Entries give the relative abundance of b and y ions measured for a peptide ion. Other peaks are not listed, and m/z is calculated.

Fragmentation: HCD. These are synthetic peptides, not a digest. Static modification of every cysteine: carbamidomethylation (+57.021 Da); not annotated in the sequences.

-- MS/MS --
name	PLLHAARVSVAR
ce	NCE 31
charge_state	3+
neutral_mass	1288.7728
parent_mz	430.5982
175.119   1200 <y1>; 211.144   1899 <b2>; 324.228   200 <b3>; 379.735   400 <y7²⁺>; 380.235   200 <b7²⁺>; 415.254   2200 <y8²⁺>
432.257   300 <y4>; 483.783   5801 <y9²⁺>; 531.325   500 <y5>; 532.324   400 <b5>; 540.325   10000 <y10²⁺>; 596.867   6099 <y11²⁺>

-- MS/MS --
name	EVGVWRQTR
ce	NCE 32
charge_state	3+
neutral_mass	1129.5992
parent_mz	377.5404
175.119   1000 <y1>; 276.167   300 <y2>; 280.667   500 <y4²⁺>; 373.706   6201 <y5²⁺>; 404.225   900 <y3>; 423.241   700 <y6²⁺>
451.751   10000 <y7²⁺>; 501.286   700 <y8²⁺>; 746.406   300 <y5>

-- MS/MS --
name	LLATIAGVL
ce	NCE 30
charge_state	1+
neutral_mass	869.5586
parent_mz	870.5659
227.175   7896 <b2>; 298.213   4736 <b3>; 359.229   877 <y4>; 399.260   10000 <b4>; 512.344   5439 <b5>; 583.381   2632 <b6>
640.403   1228 <b7>; 739.471   702 <b8>

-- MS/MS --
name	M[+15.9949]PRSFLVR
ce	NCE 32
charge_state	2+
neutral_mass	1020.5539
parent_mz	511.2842
175.119   10000 <y1>; 245.095   200 <b2>; 274.187   700 <y2>; 318.152   300 <b5²⁺>; 374.694   500 <b6²⁺>; 387.271   700 <y3>
389.240   800 <y6²⁺>; 424.228   200 <b7²⁺>; 437.767   1700 <y7²⁺>; 534.340   700 <y4>; 621.372   2600 <y5>; 635.297   1000 <b5>
748.381   2900 <b6>; 847.449   2200 <b7>

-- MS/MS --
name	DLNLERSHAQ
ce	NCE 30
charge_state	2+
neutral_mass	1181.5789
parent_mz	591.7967
147.076   10000 <y1>; 218.114   3401 <y2>; 229.118   3401 <b2>; 343.161   3999 <b3>; 420.720   600 <y7²⁺>; 477.741   5200 <y8²⁺>
483.244   7202 <b8²⁺>; 518.762   7002 <b9²⁺>; 534.283   3799 <y9²⁺>; 598.306   1700 <y5>; 727.348   3899 <y6>; 741.389   1200 <b6>
828.421   1200 <b7>; 840.432   2700 <y7>; 954.475   3999 <y8>; 965.480   3899 <b8>; 1036.517   2700 <b9>